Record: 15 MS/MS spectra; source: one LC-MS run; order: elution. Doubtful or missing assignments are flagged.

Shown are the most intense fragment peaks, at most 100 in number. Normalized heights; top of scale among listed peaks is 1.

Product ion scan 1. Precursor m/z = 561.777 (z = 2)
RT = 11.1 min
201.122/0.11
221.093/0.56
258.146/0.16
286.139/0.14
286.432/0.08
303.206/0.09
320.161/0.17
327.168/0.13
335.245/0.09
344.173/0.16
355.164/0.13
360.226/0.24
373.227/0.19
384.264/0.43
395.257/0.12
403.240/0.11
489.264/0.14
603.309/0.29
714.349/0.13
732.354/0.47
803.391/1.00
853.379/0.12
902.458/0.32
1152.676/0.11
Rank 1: unknown

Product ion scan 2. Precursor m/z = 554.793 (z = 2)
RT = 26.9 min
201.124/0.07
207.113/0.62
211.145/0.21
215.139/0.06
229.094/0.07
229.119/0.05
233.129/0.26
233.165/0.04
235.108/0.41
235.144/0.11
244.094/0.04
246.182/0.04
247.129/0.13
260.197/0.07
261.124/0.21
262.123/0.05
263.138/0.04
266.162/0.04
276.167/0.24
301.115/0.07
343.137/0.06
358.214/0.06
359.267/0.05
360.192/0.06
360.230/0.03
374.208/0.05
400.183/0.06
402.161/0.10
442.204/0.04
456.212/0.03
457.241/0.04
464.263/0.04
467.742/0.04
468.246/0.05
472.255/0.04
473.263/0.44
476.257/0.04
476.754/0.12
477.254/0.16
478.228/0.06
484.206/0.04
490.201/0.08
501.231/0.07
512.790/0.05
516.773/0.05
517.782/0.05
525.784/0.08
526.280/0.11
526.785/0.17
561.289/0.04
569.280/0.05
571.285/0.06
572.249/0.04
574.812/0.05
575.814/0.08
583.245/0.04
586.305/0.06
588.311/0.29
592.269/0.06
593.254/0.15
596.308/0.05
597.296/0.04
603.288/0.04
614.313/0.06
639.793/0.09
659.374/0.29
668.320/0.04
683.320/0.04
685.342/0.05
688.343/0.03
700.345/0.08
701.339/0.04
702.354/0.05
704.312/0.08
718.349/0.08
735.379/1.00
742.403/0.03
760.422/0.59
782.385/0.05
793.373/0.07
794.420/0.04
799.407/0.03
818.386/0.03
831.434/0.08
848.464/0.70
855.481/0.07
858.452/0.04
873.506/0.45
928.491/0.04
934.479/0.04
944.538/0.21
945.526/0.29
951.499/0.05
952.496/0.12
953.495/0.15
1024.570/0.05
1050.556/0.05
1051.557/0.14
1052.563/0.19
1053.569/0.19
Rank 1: YPLFNNNVK [99%]
Interpreted peaks: a(2)+ = 233.129, y(2)+ = 246.182, b(2)+ = 261.124, internal-NNN = 343.137, internal-PLF = 358.214, b(3)+ = 374.208, internal-NNNV = 442.204, y(4)-NH3+ = 457.241, internal-PLFN = 472.255, y(8)++ = 473.263, y(5)-NH3+ = 571.285, y(5)+ = 588.311, internal-PLFNNN = 700.345, y(6)-NH3+ = 718.349, y(6)+ = 735.379, y(7)-NH3+ = 831.434, y(7)+ = 848.464, y(8)-NH3+ = 928.491, y(8)+ = 945.526

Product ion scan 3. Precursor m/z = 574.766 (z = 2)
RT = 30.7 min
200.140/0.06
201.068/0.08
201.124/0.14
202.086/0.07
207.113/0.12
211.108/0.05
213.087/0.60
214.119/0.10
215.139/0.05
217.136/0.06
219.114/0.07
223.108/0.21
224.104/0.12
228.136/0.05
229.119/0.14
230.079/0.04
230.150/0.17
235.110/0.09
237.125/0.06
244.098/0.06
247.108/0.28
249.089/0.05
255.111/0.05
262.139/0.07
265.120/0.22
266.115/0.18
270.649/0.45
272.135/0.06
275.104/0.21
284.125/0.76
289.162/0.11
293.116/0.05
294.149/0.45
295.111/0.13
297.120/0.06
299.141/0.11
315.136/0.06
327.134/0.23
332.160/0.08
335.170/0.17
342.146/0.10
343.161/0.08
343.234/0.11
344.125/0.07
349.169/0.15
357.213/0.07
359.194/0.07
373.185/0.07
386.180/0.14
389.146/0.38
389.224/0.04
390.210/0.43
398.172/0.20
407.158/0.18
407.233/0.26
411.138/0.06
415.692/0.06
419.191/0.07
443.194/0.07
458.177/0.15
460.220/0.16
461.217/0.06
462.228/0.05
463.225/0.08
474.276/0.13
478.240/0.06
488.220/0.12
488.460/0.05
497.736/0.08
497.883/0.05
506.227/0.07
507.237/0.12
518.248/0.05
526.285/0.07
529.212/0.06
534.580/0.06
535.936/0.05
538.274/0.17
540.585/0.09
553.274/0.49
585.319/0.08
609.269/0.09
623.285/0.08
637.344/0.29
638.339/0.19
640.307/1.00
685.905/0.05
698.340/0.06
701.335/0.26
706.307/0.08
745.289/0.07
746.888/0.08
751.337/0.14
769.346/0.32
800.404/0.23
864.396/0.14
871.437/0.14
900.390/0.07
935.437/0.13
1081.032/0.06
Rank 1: DPAYYMIM(ox)K via the M+1 peak [99%]
Interpreted peaks: b(2)+ = 213.087, y(2)-CH4SO+ = 230.150, b(3)-H2O+ = 266.115, b(3)+ = 284.125, y(2)+ = 294.149, internal-PAY = 332.160, y(3)-CH4SO+ = 343.234, y(3)-H2O+ = 389.224, y(3)-NH3+ = 390.210, internal-AYY = 398.172, y(3)+ = 407.233, internal-YYM = 458.177, y(4)-CH4SO+ = 474.276, internal-AYYM = 529.212, y(4)+ = 538.274, y(5)+ = 701.335, y(6)-CH4SO+ = 800.404, y(6)+ = 864.396, y(7)-CH4SO+ = 871.437, y(7)+ = 935.437

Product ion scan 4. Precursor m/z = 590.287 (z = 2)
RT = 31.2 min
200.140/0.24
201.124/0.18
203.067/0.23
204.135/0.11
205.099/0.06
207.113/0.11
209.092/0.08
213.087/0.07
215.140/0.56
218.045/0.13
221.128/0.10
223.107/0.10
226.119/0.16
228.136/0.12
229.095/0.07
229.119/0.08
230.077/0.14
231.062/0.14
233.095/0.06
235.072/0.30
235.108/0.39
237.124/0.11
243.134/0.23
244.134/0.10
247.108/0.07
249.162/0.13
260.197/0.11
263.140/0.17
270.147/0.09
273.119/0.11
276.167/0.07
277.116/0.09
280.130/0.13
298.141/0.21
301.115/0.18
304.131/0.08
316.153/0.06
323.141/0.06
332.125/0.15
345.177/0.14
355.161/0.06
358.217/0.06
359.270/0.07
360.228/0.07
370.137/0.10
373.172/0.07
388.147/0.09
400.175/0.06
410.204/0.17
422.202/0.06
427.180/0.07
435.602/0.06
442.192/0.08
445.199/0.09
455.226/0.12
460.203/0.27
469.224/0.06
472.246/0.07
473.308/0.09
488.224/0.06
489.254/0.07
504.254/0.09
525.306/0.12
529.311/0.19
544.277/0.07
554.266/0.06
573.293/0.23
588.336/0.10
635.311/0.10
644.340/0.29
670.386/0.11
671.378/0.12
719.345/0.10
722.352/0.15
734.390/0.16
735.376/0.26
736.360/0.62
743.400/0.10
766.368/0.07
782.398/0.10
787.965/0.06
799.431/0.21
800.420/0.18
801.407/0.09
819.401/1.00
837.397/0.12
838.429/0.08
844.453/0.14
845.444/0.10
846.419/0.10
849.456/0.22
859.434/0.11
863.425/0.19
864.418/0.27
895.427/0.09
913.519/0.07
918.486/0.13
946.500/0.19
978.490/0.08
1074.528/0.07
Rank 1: DSLEM(ox)N(deam)NVIK [70%] / DSLEM(ox)NN(deam)VIK [15%] / something unlisted [15%]
The doubt is over which residue is modified.
Interpreted peaks for the leading candidate: b(2)+ = 203.067, y(2)+ = 260.197, b(3)-H2O+ = 298.141, b(3)+ = 316.153, y(3)+ = 359.270, b(4)-H2O+ = 427.180, b(4)+ = 445.199, y(4)+ = 473.308, y(8)++ = 489.254, y(5)+ = 588.336, y(6)-CH4SO+ = 671.378, y(6)+ = 735.376, y(7)-CH4SO+ = 800.420, y(7)-H2O+ = 846.419, y(7)+ = 864.418

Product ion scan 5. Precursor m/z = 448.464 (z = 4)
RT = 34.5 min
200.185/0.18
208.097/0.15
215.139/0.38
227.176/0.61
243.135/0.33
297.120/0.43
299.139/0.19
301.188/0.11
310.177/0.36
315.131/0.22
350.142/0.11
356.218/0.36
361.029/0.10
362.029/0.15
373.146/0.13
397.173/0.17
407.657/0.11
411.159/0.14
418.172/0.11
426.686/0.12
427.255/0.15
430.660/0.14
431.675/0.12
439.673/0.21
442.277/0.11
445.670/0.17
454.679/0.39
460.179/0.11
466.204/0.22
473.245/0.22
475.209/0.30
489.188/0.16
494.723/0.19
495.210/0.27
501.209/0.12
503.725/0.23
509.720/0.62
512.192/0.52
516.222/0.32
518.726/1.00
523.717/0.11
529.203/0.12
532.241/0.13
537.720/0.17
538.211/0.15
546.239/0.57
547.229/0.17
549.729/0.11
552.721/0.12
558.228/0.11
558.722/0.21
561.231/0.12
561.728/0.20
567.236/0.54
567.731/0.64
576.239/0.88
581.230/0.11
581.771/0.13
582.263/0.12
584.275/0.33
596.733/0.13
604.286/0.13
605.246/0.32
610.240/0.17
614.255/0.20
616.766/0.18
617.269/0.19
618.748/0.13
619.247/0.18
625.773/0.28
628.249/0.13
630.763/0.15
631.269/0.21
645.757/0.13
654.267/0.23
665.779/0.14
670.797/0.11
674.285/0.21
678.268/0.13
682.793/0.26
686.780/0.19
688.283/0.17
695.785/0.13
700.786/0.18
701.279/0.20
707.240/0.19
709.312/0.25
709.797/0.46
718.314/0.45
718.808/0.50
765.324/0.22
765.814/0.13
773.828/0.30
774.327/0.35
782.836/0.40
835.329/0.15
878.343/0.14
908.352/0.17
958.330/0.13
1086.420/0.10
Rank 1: none found

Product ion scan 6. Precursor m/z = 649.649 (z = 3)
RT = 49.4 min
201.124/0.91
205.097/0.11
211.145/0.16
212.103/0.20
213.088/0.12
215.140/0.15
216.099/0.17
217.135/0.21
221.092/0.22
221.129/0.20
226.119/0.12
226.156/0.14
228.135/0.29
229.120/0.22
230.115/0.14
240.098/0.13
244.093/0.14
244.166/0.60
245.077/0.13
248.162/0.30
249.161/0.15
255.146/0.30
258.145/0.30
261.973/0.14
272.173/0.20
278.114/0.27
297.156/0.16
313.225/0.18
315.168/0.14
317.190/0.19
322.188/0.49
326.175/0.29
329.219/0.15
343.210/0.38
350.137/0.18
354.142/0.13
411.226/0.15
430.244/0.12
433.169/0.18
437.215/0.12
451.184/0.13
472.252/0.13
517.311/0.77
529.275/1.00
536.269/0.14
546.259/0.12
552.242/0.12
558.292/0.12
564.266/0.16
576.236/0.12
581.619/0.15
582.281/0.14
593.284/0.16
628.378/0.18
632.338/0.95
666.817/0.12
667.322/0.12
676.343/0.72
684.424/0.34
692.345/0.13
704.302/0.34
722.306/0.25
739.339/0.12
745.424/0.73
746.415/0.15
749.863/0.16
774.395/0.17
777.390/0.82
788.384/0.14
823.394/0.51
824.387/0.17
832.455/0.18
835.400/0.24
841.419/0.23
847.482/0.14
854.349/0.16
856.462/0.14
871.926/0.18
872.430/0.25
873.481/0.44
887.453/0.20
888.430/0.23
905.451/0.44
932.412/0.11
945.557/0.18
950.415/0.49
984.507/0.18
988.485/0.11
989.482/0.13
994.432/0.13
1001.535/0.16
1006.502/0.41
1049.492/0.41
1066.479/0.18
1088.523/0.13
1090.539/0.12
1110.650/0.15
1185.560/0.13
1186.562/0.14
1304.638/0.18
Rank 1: YGETIYNVTQTFGEAPR via the M+1 peak [90%] / YGETIYN(deam)VTQTFGEAPR [10%]
The 1 Da shift has two readings: isotope or deamidation.
Interpreted peaks for the leading candidate: b(2)+ = 221.092, y(2)-NH3+ = 255.146, y(2)+ = 272.173, internal-NVT-H2O = 297.156, internal-NVT = 315.168, y(3)+ = 343.210, b(3)+ = 350.137, b(4)-H2O+ = 433.169, b(4)+ = 451.184, y(4)+ = 472.252, y(5)+ = 529.275, b(5)-H2O+ = 546.259, b(5)+ = 564.266, y(6)+ = 676.343, y(7)+ = 777.390, y(8)-H2O+ = 887.453, y(8)-NH3+ = 888.430, y(8)+ = 905.451, y(9)-H2O+ = 988.485, y(9)-NH3+ = 989.482, y(9)+ = 1006.502

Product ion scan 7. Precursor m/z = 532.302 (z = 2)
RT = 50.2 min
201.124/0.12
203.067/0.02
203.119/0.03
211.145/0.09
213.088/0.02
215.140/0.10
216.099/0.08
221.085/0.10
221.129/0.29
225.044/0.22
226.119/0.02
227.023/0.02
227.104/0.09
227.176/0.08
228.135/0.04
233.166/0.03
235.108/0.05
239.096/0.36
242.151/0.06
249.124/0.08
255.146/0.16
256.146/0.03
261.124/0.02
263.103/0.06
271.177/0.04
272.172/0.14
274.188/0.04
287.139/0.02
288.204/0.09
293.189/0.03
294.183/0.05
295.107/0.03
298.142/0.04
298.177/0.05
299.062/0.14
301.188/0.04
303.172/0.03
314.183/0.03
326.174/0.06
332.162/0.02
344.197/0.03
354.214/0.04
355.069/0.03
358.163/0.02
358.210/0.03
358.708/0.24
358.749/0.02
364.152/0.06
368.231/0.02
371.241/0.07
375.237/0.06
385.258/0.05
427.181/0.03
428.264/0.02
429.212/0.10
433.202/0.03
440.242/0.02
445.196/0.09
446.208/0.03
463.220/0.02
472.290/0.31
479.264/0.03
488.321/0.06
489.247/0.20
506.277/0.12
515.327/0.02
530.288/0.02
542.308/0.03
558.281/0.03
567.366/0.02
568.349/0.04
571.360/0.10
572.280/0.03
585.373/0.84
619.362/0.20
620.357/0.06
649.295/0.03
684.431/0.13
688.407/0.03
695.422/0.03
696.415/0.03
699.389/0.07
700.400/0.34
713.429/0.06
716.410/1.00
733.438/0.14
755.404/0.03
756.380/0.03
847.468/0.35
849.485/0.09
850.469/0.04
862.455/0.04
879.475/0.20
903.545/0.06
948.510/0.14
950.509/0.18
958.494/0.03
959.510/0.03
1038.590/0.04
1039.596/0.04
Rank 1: LTFDISLPR via the M+2 peak [90%]
Interpreted peaks: b(2)+ = 215.140, y(4)-NH3++ = 228.135, y(2)-NH3+ = 255.146, y(2)+ = 272.172, y(5)++ = 293.189, internal-SLP = 298.177, b(3)-H2O+ = 344.197, internal-TFD = 364.152, y(3)-NH3+ = 368.231, y(3)+ = 385.258, internal-FDIS = 463.220, y(4)+ = 472.290, y(5)-H2O+ = 567.366, y(5)-NH3+ = 568.349, y(5)+ = 585.373, y(6)+ = 700.400, y(7)+ = 847.468, y(8)+ = 948.510

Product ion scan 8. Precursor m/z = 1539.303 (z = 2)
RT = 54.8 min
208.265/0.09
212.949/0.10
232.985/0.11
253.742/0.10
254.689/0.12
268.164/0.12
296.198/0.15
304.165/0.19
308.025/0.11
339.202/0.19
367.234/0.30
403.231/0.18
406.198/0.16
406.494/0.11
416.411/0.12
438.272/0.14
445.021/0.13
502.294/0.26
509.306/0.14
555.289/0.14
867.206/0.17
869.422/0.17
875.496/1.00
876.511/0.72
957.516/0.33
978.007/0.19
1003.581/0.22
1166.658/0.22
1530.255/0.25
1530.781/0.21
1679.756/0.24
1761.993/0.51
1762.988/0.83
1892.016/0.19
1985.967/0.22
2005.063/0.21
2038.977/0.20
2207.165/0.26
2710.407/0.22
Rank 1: APVVAANMDTTNEPSLQGLYKPYIVVER via the M+2 peak [90%]
Interpreted peaks: b(3)+ = 268.164, internal-PVV = 296.198, y(2)+ = 304.165, b(4)+ = 367.234, y(3)+ = 403.231, b(5)+ = 438.272, y(4)+ = 502.294, b(6)+ = 509.306, b(9)+ = 869.422, y(7)+ = 875.496, y(8)+ = 1003.581, y(9)+ = 1166.658, y(15)+ = 1761.993, y(15)+ M+1 = 1762.988, y(17)+ = 2005.063, y(19)+ = 2207.165

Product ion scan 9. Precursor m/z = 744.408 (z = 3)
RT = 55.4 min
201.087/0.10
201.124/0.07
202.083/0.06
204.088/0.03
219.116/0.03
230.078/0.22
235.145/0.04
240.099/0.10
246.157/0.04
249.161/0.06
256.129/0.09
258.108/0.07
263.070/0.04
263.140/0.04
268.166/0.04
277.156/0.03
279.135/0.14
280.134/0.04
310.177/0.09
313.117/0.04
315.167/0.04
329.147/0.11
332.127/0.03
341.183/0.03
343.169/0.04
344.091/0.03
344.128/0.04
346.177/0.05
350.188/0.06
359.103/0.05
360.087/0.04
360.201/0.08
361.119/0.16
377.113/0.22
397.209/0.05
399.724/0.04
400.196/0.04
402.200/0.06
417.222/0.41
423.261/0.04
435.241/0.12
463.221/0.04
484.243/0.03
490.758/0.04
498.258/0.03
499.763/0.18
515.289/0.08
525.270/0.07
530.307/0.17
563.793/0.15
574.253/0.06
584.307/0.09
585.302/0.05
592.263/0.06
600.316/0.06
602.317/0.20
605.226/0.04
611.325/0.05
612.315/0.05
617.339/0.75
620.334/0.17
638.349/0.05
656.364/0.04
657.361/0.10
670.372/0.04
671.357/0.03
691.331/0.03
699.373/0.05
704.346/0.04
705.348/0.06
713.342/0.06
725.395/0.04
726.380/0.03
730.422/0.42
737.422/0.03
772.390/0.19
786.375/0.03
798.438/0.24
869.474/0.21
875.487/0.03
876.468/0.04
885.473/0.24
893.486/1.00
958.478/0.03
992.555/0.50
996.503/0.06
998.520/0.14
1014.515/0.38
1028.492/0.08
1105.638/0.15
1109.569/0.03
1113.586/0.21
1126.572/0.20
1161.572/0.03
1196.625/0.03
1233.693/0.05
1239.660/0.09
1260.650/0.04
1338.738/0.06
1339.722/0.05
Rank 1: SK(cam)ELSPVAEQLVYLSLGNAR [50%] / (cam)-SKELSPVAEQLVYLSLGNAR [20%] / SKE(cam)LSPVAEQLVYLSLGNAR [5%] / something unlisted [25%]
The doubt is over which residue is modified.
Interpreted peaks for the leading candidate: internal-AE = 201.087, internal-LS = 201.124, internal-VY-CO = 235.145, internal-EQ-H2O = 240.099, y(2)+ = 246.157, internal-YL-CO = 249.161, b(2)-NH3+ = 256.129, internal-EQ = 258.108, internal-VY = 263.140, internal-PVA = 268.166, internal-YL = 277.156, internal-K(cam)E = 315.167, internal-AEQ = 329.147, b(6)-H2O++ = 341.183, b(6)++ = 350.188, y(3)+ = 360.201, internal-PVAE = 397.209, b(7)++ = 399.724, y(4)-NH3+ = 400.196, b(3)+ = 402.200, y(4)+ = 417.222, b(8)++ = 435.241, b(9)-H2O++ = 490.758, b(4)-NH3+ = 498.258, b(9)++ = 499.763, b(4)+ = 515.289, internal-PVAEQ = 525.270, y(5)+ = 530.307, b(10)++ = 563.793, b(5)-H2O+ = 584.307, y(6)-NH3+ = 600.316, b(5)+ = 602.317, b(11)-H2O++ = 611.325, y(6)+ = 617.339, b(11)++ = 620.334, internal-PVAEQL = 638.349, b(6)+ = 699.373, y(7)+ = 730.422, b(7)+ = 798.438, b(8)+ = 869.474, y(8)-NH3+ = 876.468, y(8)+ = 893.486, y(9)+ = 992.555, b(9)+ = 998.520, y(10)+ = 1105.638, b(10)+ = 1126.572, y(11)+ = 1233.693, b(11)+ = 1239.660, b(12)+ = 1338.738

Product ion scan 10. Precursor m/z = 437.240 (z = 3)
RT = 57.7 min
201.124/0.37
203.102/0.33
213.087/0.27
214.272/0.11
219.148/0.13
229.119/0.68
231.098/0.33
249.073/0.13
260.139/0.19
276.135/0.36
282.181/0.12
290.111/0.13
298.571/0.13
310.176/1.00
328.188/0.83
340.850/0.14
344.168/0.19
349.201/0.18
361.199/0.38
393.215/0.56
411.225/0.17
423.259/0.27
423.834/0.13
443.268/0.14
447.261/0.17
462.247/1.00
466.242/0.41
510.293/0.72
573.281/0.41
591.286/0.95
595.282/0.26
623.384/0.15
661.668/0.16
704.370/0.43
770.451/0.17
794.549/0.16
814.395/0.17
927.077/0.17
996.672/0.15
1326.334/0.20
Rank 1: IDVFQLETWR via the M+3 peak [90%]
Interpreted peaks: a(2)+ = 201.124, internal-ET-CO = 203.102, internal-ET-H2O = 213.087, b(2)+ = 229.119, internal-ET = 231.098, internal-FQ = 276.135, b(3)-H2O+ = 310.176, b(3)+ = 328.188, y(2)-NH3+ = 344.168, y(2)+ = 361.199, y(3)+ = 462.247, y(4)-H2O+ = 573.281, y(4)+ = 591.286, y(5)+ = 704.370

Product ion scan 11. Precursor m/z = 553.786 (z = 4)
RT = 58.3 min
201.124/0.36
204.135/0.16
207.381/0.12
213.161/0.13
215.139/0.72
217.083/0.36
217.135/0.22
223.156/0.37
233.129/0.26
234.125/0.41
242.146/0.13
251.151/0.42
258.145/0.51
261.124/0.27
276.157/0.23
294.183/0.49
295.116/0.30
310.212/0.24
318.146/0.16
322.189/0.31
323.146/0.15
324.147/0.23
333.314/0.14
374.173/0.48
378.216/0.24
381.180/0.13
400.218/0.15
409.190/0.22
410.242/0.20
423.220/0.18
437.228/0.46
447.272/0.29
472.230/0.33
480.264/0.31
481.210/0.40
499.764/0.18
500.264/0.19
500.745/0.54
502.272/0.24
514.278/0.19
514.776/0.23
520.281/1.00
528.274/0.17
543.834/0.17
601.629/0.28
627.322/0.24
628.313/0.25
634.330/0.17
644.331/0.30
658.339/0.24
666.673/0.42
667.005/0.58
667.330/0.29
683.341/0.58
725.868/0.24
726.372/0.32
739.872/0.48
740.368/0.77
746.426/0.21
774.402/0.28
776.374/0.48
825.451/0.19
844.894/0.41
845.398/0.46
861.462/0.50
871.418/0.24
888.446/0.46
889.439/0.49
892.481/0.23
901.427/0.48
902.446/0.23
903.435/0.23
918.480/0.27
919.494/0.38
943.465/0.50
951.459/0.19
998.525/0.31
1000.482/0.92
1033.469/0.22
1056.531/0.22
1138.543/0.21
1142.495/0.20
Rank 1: no confident match

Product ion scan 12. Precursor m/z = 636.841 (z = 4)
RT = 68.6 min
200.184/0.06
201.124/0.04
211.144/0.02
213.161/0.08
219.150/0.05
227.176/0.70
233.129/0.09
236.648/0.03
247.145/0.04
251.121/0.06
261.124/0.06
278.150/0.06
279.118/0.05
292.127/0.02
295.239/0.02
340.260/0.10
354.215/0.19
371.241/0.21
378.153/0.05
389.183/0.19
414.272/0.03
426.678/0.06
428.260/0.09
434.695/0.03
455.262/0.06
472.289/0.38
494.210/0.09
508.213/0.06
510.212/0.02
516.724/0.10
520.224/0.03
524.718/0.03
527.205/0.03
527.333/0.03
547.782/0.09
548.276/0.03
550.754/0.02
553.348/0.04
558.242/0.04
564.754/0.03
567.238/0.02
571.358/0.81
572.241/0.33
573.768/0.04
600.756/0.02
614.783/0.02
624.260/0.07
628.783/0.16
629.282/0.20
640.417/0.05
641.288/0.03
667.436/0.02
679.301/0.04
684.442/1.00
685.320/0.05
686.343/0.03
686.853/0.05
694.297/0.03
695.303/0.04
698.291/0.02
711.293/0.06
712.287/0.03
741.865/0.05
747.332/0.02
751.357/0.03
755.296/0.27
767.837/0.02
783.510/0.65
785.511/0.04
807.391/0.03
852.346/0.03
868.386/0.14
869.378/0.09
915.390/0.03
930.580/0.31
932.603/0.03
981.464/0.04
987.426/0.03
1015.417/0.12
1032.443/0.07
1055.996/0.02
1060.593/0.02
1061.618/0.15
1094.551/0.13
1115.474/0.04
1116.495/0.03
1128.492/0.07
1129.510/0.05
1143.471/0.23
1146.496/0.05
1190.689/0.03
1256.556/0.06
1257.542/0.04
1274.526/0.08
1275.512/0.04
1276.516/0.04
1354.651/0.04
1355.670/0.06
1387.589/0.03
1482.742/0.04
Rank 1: LLLPMGSHGGMPYQMFVIVTPVR via the M+1 peak [99%]
Interpreted peaks: internal-VT = 201.124, internal-LP = 211.144, internal-VI = 213.161, internal-FV-CO = 219.150, b(2)+ = 227.176, internal-PY-CO = 233.129, y(4)++ = 236.648, internal-FV = 247.145, internal-MF-CO = 251.121, internal-PY = 261.124, internal-MF = 279.118, b(3)+ = 340.260, y(3)-NH3+ = 354.215, y(3)+ = 371.241, internal-PYQ = 389.183, y(4)-NH3+ = 455.262, y(4)+ = 472.289, internal-PMGSH = 510.212, internal-MPYQ = 520.224, b(11)++ = 547.782, y(5)-H2O+ = 553.348, internal-PMGSHG = 567.238, y(5)+ = 571.358, y(6)+ = 684.442, b(14)++ = 741.865, y(7)+ = 783.510, b(15)++ = 807.391, y(8)+ = 930.580, y(9)+ = 1061.618, b(11)+ = 1094.551

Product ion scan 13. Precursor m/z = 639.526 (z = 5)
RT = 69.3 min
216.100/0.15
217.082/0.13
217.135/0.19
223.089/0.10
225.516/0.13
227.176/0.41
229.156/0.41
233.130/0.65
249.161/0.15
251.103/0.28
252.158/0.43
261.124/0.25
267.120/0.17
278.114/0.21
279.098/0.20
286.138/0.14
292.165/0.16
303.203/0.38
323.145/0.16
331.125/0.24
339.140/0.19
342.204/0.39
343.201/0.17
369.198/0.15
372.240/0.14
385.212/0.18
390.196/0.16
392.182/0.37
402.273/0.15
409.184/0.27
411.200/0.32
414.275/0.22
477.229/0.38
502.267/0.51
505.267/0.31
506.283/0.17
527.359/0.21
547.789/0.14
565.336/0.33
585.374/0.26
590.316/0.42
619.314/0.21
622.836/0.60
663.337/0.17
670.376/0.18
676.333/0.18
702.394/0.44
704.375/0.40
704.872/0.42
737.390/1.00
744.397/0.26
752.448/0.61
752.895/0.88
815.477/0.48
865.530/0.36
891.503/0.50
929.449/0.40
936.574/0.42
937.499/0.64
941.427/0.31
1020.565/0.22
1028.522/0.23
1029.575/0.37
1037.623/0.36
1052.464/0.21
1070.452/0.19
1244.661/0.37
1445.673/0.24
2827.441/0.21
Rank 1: ILDYIN(deam)EYKEYLEPYSQDVLHYVGVK via the M+2 peak [85%] / something unlisted [15%]
Interpreted peaks: b(2)+ = 227.176, y(2)-NH3+ = 229.156, y(3)+ = 303.203, internal-SQD = 331.125, b(3)+ = 342.204, internal-LDY = 392.182, y(4)+ = 402.273, y(13)+++ = 502.267, b(4)+ = 505.267, y(9)-H2O++ = 506.283, y(5)+ = 565.336, y(11)++ = 622.836, y(6)+ = 702.394, y(12)++ = 704.375, y(12)++ M+1 = 704.872, y(13)++ = 752.895, y(7)+ = 815.477, y(9)+ = 1029.575, y(11)+ = 1244.661, b(11)+ = 1445.673

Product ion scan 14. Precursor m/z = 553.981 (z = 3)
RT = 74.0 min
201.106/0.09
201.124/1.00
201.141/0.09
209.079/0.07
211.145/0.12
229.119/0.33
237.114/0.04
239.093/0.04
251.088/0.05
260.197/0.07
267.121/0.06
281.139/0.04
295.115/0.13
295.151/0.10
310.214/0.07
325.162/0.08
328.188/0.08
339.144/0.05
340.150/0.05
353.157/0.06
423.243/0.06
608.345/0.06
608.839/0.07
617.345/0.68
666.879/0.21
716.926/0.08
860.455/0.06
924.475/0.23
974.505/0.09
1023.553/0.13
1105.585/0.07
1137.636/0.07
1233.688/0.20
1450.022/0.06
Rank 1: DLVVPLVSQVVDNLK plus a sodium ion in place of a proton (+21.982 Da), site not determined [40%] / something unlisted [60%]
Interpreted peaks: a(2)+ = 201.124, internal-PL = 211.145, b(2)+ = 229.119, y(2)+ = 260.197, internal-VPL = 310.214, b(3)+ = 328.188, y(11)-H2O++ = 608.345, y(11)-NH3++ = 608.839, y(11)++ = 617.345, y(12)++ = 666.879, y(8)+ = 924.475, y(9)+ = 1023.553, y(11)+ = 1233.688

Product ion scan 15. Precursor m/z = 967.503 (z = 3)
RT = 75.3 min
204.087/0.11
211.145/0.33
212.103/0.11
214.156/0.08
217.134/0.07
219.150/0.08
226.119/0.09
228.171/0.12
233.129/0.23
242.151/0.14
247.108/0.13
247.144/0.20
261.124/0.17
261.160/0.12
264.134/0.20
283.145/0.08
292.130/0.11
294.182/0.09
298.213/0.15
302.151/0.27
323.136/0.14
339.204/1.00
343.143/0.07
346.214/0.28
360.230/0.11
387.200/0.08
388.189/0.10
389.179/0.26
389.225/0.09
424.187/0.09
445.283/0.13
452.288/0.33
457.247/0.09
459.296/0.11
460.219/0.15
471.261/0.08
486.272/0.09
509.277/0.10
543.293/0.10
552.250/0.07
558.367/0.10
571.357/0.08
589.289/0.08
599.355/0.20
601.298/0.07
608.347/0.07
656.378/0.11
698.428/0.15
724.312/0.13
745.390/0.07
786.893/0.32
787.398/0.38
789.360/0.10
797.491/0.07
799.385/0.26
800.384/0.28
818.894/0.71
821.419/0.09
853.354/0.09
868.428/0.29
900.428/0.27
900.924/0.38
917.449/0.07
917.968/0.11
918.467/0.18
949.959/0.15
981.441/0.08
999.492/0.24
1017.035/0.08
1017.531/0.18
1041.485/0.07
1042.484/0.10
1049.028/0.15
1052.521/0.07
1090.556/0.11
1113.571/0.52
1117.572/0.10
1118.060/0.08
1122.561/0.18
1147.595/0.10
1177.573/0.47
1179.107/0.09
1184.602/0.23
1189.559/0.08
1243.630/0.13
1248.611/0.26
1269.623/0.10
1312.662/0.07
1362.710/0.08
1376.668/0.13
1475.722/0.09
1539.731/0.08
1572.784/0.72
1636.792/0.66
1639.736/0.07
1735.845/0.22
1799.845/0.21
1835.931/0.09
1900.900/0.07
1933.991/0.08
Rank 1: GFPLQLFVVVYPYQAPVKEWESM(ox)R via the M+1 peak [98%]
Interpreted peaks: internal-VVV = 298.213, b(3)+ = 302.151, internal-PLQ = 339.204, internal-FVV = 346.214, internal-LFV = 360.230, internal-YPY = 424.187, internal-FVVV = 445.283, internal-PLQL = 452.288, internal-LFVV = 459.296, internal-PYQA = 460.219, internal-FPLQ = 486.272, b(5)+ = 543.293, internal-YPYQ = 552.250, y(9)++ = 589.289, internal-PLQLF = 599.355, b(6)+ = 656.378, internal-PLQLFV = 698.428, y(5)+ = 724.312, y(13)-CH4SO++ = 786.893, y(13)-CH4SO++ M+1 = 787.398, y(13)++ = 818.894, y(6)+ = 853.354, y(14)-CH4SO++ = 868.428, y(14)++ = 900.428, y(14)++ M+1 = 900.924, y(7)-CH4SO+ = 917.449, y(15)-CH4SO++ = 917.968, y(15)-CH4SO++ M+1 = 918.467, y(15)++ = 949.959, y(7)+ = 981.441, y(16)++ = 999.492, y(17)-CH4SO++ = 1017.035, y(17)-CH4SO++ M+1 = 1017.531, y(17)++ = 1049.028, y(18)-H2O++ = 1113.571, y(18)++ = 1122.561, y(9)+ = 1177.573, y(19)++ = 1179.107, y(10)-CH4SO+ = 1184.602, y(10)+ = 1248.611, y(11)-CH4SO+ = 1312.662, y(11)+ = 1376.668, y(12)-CH4SO+ = 1475.722, y(12)+ = 1539.731, y(13)-CH4SO+ = 1572.784, y(13)+ = 1636.792, y(14)-CH4SO+ = 1735.845, y(14)+ = 1799.845, y(16)-CH4SO+ = 1933.991

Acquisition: Sample from Galleria mellonella. Conditions of this sample: material: saliva; time: larva; medium: beeswax. The protease used was trypsin. Spectrometer: Q Exactive HF.